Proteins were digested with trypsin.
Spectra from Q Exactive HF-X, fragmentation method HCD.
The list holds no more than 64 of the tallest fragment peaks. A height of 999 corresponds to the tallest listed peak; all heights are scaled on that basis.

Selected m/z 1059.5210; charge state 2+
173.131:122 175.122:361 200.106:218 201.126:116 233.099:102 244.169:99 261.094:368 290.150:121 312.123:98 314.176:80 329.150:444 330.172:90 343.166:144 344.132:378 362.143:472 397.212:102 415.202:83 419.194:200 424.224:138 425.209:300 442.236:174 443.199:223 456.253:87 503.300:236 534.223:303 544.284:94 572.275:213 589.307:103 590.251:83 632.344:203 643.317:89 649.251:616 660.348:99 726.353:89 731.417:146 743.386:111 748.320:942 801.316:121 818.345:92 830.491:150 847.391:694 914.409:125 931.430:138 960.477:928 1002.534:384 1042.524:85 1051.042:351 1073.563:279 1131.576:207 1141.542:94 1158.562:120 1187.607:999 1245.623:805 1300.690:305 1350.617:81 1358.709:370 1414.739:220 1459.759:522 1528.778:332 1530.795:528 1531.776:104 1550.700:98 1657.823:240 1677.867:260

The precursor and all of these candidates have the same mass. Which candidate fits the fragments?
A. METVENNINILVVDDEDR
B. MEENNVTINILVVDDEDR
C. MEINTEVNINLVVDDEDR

METVENNINILVVDDEDR, choice A. The matched b and y ions number 19 for A, 15 for B and 12 for C.

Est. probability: 0.99
Identified fragments:
m/z 173.13: internal TV-CO
m/z 175.12: y1
m/z 201.13: internal TV
m/z 233.10: a2
m/z 261.09: b2
m/z 290.15: y2
m/z 314.18: internal VVD
m/z 330.17: internal ETV
m/z 343.17: internal VEN
m/z 344.13: b3-H2O
m/z 362.14: b3
m/z 419.19: y3
m/z 443.20: b4-H2O
m/z 534.22: y4
m/z 649.25: y5
m/z 748.32: y6
m/z 801.32: b7-NH3
m/z 818.35: b7
m/z 847.39: y7
m/z 914.41: b8-NH3
m/z 931.43: b8
m/z 960.48: y8
m/z 1073.56: y9
m/z 1141.54: b10-NH3
m/z 1158.56: b10
m/z 1187.61: y10
m/z 1300.69: y11
m/z 1414.74: y12
m/z 1528.78: y13
m/z 1657.82: y14
Apparently also in the isolation window: QAELFATINEGDVVEGTVAR (2+), giving b2 200.11, b3 329.15, b4 442.24, y5 503.30, b5 589.31, y6 632.34, b6 660.35, y7 731.42, y10 1002.53, y11 1131.58, y12 1245.62, y13 1358.71, y14 1459.76, y15 1530.80, y16 1677.87